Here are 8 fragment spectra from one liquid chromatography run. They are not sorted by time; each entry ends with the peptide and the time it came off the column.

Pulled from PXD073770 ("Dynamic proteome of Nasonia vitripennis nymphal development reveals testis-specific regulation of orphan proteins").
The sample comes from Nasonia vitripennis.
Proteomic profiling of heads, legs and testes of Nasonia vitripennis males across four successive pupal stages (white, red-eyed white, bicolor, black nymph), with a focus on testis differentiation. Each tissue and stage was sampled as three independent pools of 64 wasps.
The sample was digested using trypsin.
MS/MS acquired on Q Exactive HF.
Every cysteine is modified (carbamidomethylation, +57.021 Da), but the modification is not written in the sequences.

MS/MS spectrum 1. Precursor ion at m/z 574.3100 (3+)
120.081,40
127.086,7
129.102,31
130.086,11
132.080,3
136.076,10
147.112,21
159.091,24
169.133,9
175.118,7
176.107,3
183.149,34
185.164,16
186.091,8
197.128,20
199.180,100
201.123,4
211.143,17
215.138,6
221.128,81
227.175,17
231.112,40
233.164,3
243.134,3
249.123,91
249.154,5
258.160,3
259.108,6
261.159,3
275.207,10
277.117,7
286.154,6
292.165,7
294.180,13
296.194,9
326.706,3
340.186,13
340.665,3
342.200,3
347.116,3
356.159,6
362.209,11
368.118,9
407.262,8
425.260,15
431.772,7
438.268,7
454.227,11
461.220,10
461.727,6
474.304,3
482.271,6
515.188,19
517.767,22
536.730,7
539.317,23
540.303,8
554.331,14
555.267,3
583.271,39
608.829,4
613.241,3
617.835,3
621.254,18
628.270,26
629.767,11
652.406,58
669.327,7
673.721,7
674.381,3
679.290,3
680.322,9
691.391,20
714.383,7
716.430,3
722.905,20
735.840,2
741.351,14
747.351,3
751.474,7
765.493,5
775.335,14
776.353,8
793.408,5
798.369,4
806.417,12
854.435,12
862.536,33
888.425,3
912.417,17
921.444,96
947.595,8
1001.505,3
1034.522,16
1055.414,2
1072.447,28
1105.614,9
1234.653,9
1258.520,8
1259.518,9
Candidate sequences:
* EFPLENEPILTYKK 0.99
Ions assigned: 120.081: imm. F | 129.102: y1-H2O | 130.086: y1-NH3 | 136.076: imm. Y | 147.112: y1 | 249.123: a2 | 259.108: b2-H2O | 261.159: y4-H2O++ | 275.207: y2 | 277.117: b2 | 326.706: y5++ | 340.186: int PLE | 356.159: b3-H2O | 431.772: y7++ | 438.268: y3 | 454.227: int PLEN | 482.271: y12+++ | 539.317: y4 | 583.271: int PLENE | 608.829: y10-H2O++ | 617.835: y10++ | 652.406: y5 | 674.381: y11++ | 680.322: int PLENEP | 714.383: y12-NH3++ | 716.430: int PILTYK | 722.905: y12++ | 765.493: y6 | 862.536: y7 | 1105.614: y9 | 1234.653: y10
Recorded at 64.5 min

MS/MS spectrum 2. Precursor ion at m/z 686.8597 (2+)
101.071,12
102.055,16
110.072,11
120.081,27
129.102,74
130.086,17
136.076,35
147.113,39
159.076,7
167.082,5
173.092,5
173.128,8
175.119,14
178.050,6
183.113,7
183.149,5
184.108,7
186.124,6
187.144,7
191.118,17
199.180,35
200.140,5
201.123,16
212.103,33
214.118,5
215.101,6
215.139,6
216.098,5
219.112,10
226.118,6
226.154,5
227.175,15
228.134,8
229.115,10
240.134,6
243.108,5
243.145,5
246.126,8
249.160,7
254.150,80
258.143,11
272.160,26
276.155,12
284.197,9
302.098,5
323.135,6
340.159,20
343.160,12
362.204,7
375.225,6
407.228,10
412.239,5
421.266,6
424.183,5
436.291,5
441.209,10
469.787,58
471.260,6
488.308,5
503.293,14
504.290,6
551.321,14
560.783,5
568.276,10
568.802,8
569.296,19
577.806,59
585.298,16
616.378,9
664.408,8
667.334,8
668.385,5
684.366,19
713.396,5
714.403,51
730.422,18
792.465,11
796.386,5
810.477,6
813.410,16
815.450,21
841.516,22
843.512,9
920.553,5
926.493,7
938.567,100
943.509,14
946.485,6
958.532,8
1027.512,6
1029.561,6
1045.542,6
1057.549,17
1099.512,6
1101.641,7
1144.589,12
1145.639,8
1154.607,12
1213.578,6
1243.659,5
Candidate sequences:
* FAPNQTPELVEK 0.99
Ions assigned: 101.071: imm. Q | 102.055: imm. E | 120.081: imm. F | 129.102: y1-H2O | 130.086: y1-NH3 | 147.113: y1 | 191.118: a2 | 219.112: b2 | 258.143: y2-H2O | 276.155: y2 | 340.159: int PNQ | 375.225: y3 | 441.209: int PNQT | 488.308: y4 | 568.802: y10-H2O++ | 569.296: y10-NH3++ | 577.806: y10++ | 714.403: y6 | 815.450: y7 | 943.509: y8 | 1057.549: y9 | 1154.607: y10
Likely co-fragmented peptide: KNDINVEVDADLNLNNKK, 3+, precursor 686.03. Ions: 243.145: b2 | 503.293: y4 | 585.298: b5 | 616.378: y5 | 684.366: b6 | 730.422: y6 | 813.410: b7 | 958.532: y8 | 1027.512: b9 | 1144.589: y10 | 1243.659: y11
Recorded at 45.9 min

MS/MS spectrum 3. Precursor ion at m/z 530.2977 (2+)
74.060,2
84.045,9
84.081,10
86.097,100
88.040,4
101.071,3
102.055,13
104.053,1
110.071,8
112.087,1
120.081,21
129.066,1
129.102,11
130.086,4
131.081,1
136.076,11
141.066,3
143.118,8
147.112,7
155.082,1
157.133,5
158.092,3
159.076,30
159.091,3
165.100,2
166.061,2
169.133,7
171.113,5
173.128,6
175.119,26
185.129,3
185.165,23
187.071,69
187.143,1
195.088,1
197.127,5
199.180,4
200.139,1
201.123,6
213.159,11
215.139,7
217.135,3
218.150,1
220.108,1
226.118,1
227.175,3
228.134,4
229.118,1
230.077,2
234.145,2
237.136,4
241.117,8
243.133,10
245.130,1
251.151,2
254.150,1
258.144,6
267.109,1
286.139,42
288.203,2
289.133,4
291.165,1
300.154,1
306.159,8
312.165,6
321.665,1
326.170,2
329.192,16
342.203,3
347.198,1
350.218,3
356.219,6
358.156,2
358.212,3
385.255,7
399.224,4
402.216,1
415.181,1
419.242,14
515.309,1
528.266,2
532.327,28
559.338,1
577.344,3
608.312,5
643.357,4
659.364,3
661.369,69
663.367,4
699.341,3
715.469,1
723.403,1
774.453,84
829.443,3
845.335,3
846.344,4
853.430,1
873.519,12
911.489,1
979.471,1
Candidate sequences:
* DAVIELIMR 0.99
Ions assigned: 84.045: imm. E-H2O | 86.097: imm. L/I | 88.040: a1 | 102.055: imm. E | 104.053: imm. M | 112.087: imm. R-NH3 | 143.118: int AV-CO | 158.092: y1-NH3 | 159.076: a2 | 171.113: int AV | 175.119: y1 | 185.165: int VI-CO | 187.071: b2 | 199.180: int LI-CO | 213.159: int VI | 215.139: int IE-CO | 217.135: int IM-CO | 227.175: int LI | 243.133: int IE | 245.130: int IM | 258.144: a3 | 286.139: b3 | 289.133: y2-NH3 | 306.159: y2 | 342.203: int VIE | 356.219: int IEL | 358.212: int LIM | 399.224: b4 | 402.216: y3-NH3 | 419.242: y3 | 528.266: b5 | 532.327: y4 | 643.357: y5-H2O | 661.369: y5 | 774.453: y6 | 873.519: y7
Recorded at 82.0 min

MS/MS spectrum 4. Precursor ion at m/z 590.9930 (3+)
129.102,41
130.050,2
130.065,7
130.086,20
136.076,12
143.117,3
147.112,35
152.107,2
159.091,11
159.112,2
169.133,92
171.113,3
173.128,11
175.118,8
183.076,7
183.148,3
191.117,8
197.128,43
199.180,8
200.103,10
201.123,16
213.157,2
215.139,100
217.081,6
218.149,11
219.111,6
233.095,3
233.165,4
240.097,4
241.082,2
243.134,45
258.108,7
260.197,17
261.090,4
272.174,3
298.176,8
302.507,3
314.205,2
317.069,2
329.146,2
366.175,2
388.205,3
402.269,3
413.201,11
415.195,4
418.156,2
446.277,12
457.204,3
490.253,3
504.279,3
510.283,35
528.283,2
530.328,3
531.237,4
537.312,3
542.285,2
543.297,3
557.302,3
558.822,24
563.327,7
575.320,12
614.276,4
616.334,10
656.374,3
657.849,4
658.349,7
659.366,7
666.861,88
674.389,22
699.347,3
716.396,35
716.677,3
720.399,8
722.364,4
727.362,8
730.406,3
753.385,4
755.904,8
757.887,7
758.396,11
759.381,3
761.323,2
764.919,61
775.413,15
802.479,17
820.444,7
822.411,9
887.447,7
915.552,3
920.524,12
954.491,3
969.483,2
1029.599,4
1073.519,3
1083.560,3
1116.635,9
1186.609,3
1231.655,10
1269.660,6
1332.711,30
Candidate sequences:
* LEPVTDSNLKVEWLK 0.99
Ions assigned: 129.102: y1-H2O | 130.086: y1-NH3 | 147.112: y1 | 159.091: imm. W | 169.133: int PV-CO | 173.128: int VT-CO | 197.128: int PV | 201.123: int VT | 215.139: a2 | 217.081: int TD | 243.134: b2 | 260.197: y2 | 298.176: int PVT | 413.201: int PVTD | 415.195: int VEW | 418.156: int TDSN | 446.277: y3 | 510.283: y13+++ | 528.283: int VEWL | 557.302: y4-H2O | 558.822: y9++ | 575.320: y4 | 614.276: int PVTDSN | 616.334: y10++ | 656.374: y5-H2O | 657.849: y11-H2O++ | 658.349: y11-NH3++ | 666.861: y11++ | 674.389: y5 | 716.396: y12++ | 755.904: y13-H2O++ | 764.919: y13++ | 802.479: y6 | 820.444: y14-H2O++ | 915.552: y7 | 969.483: b9 | 1029.599: y8 | 1116.635: y9 | 1231.655: y10 | 1332.711: y11
Recorded at 66.5 min

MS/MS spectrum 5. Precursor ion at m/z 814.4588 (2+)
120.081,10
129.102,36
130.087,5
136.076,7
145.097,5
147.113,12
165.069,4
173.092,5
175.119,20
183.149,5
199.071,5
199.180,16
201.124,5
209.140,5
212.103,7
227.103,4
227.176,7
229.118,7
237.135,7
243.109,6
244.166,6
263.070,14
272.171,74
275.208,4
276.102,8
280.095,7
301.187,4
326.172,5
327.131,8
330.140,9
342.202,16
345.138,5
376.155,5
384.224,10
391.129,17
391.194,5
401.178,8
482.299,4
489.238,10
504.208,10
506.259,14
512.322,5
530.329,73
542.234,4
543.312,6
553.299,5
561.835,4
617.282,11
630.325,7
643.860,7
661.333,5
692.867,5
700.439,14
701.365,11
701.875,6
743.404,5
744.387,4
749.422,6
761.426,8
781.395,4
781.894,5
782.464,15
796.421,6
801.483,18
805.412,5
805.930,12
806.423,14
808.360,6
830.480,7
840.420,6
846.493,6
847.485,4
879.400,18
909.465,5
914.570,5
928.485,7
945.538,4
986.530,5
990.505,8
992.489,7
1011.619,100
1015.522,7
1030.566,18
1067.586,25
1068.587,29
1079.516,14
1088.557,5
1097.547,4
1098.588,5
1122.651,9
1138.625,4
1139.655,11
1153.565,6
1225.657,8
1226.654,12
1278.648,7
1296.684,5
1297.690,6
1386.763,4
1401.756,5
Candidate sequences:
* LLDM[+15.9949]QPITGLPGTKK 0.99
Ions assigned: 129.102: y1-H2O | 130.087: y1-NH3 | 147.113: y1 | 199.180: a2 | 227.176: b2 | 275.208: y2 | 342.202: b3 | 376.155: int LDM[+15.9949] | 384.224: int PGTK | 391.129: int DM[+15.9949]Q | 482.299: int PITGL | 489.238: b4 | 512.322: y5-H2O | 530.329: y5 | 553.299: b5-CH4SO | 561.835: y11-NH3++ | 643.860: y12++ | 692.867: y13-NH3++ | 700.439: y7 | 782.464: p-CH4SO++ | 801.483: y8 | 914.570: y9 | 928.485: b8 | 1011.619: y10 | 1098.588: b10 | 1122.651: y11-NH3
Likely co-fragmented peptide: NSQASAPNLIAATDPR, 2+, precursor 813.42. Ions: 175.119: y1 | 272.171: y2 | 330.140: b3 | 401.178: b4 | 630.325: y6 | 743.404: y7 | 1067.586: y10 | 1138.625: y11 | 1225.657: y12 | 1296.684: y13
Recorded at 49.2 min

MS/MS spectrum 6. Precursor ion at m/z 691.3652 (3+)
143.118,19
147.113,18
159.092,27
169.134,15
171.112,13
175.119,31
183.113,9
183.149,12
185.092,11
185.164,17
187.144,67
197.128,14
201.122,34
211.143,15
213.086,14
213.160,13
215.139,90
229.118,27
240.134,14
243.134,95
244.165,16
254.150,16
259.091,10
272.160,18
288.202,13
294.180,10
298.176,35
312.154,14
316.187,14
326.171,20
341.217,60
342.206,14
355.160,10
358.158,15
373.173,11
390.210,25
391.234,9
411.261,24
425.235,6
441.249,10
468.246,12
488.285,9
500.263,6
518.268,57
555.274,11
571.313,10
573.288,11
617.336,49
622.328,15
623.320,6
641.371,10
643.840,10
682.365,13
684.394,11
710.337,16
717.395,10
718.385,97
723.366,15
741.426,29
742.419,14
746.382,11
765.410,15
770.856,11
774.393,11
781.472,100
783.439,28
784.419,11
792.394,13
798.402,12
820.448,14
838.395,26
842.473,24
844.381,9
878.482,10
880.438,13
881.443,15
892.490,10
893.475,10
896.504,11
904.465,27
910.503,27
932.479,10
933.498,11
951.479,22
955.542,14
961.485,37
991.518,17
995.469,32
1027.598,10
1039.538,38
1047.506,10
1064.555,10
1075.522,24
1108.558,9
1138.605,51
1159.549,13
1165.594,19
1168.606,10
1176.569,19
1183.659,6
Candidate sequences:
* EKDISPLLTNGWTVQTNR 0.99
Ions assigned: 159.092: imm. W | 175.119: y1 | 240.134: b2-H2O | 298.176: int ISP | 355.160: b3-H2O | 373.173: b3 | 390.210: y3 | 411.261: int ISPL | 468.246: b4-H2O | 500.263: y4-H2O | 518.268: y4 | 555.274: b5-H2O | 573.288: b5 | 617.336: y5 | 718.385: y6 | 765.410: b7-H2O | 896.504: b8 | 904.465: y7 | 961.485: y8 | 1075.522: y9 | 1159.549: y10-NH3 | 1176.569: y10
Recorded at 65.8 min

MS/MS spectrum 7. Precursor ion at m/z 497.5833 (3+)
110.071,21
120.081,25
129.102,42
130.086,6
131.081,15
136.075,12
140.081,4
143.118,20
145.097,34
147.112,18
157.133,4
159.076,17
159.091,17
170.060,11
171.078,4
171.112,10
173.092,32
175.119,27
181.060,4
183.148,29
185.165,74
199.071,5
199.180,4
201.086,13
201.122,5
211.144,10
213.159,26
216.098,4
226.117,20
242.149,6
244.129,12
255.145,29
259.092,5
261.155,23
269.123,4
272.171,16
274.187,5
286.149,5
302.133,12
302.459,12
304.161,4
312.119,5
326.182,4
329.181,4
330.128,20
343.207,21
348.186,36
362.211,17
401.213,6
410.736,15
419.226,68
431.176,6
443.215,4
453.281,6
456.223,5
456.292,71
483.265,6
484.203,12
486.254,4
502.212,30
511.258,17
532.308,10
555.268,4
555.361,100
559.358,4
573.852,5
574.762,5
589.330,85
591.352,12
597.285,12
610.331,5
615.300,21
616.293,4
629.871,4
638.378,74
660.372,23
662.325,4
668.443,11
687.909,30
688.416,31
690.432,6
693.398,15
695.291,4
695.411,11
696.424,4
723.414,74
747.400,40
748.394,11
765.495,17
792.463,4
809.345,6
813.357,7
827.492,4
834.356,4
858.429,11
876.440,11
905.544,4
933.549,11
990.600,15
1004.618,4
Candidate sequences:
* TAEEALESAGLASNK 0.99
Ions assigned: 129.102: y1-H2O | 130.086: y1-NH3 | 131.081: y2++ | 145.097: a2 | 147.112: y1 | 173.092: b2 | 216.098: int SAG | 242.149: int AGL | 244.129: y2-NH3 | 261.155: y2 | 302.133: b3 | 312.119: int AEE-H2O | 329.181: int SAGL | 330.128: int AEE | 348.186: y3 | 401.213: y4-H2O | 419.226: y4 | 431.176: b4 | 443.215: int EEAL | 484.203: b5-H2O | 502.212: b5 | 532.308: y5 | 589.330: y6 | 597.285: b6-H2O | 615.300: b6 | 660.372: y7 | 747.400: y8 | 813.357: b8-H2O | 858.429: y9-H2O | 876.440: y9
Likely co-fragmented peptide: LVERPQPIVLAPR, 3+, precursor 496.64. Ions: 175.119: y1 | 213.159: b2 | 272.171: y2 | 343.207: y3 | 456.292: y4 | 555.361: y5 | 668.443: y6 | 723.414: b6 | 765.495: y7 | 933.549: b8
Recorded at 45.9 min

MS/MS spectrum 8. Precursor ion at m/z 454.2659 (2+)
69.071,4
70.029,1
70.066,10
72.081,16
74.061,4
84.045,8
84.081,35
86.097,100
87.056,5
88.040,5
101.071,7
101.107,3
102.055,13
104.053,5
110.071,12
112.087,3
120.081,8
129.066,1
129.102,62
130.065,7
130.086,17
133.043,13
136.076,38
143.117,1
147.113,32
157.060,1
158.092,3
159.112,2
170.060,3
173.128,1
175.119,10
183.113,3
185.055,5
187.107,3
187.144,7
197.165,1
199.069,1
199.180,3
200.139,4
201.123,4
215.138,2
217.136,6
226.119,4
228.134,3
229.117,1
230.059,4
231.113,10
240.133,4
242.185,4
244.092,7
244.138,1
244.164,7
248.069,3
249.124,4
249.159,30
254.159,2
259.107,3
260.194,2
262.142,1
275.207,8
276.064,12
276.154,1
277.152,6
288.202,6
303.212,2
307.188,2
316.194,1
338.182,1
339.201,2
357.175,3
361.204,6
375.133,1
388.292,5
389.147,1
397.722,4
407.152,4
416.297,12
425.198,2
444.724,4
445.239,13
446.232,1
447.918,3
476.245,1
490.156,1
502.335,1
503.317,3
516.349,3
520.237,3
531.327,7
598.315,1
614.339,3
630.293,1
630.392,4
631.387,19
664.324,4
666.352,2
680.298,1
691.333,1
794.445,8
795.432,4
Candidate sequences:
* IYDQLKK 0.99
Ions assigned: 84.045: imm. Q-NH3 | 84.081: imm. K-NH3 | 86.097: imm. L/I | 88.040: imm. D | 101.071: imm. Q | 101.107: imm. K | 129.102: y1-H2O | 130.086: y1-NH3 | 136.076: imm. Y | 147.113: y1 | 249.159: a2 | 275.207: y2 | 277.152: b2 | 307.188: y5-H2O++ | 316.194: y5++ | 357.175: int DQL | 388.292: y3 | 397.722: y6++ | 516.349: y4 | 520.237: b4 | 614.339: y5-NH3 | 631.387: y5 | 794.445: y6
Recorded at 17.6 min